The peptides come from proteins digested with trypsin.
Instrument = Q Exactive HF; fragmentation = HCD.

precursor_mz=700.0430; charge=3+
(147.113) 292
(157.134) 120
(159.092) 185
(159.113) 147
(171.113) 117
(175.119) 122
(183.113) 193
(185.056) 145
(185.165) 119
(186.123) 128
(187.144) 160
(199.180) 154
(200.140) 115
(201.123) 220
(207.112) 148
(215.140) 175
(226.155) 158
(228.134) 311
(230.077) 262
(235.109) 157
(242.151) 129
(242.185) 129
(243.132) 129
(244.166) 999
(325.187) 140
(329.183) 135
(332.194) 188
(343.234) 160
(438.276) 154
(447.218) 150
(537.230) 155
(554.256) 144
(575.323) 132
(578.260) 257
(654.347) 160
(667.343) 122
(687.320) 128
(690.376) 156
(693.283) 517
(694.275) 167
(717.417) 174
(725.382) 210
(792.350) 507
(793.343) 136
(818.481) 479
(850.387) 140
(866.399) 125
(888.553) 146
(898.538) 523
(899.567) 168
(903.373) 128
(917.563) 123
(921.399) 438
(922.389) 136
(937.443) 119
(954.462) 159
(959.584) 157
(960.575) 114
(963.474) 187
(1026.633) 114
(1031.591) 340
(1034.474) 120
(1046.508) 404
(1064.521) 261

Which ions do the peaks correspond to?
m/z 147.113: y1
m/z 244.166: y2
m/z 343.234: y3
m/z 818.481: y7
m/z 1031.591: y9
m/z 230.077: b2
m/z 554.256: b6
m/z 667.343: b7
m/z 954.462: b10
m/z 226.155: y2-H2O
m/z 537.230: b6-NH3
m/z 866.399: b9-NH3
m/z 228.134: int GGL
m/z 325.187: int PGGL
m/z 329.183: int TNL

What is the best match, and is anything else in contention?
DNPGGLLSEAINVTNLFVPK
Reliability: secure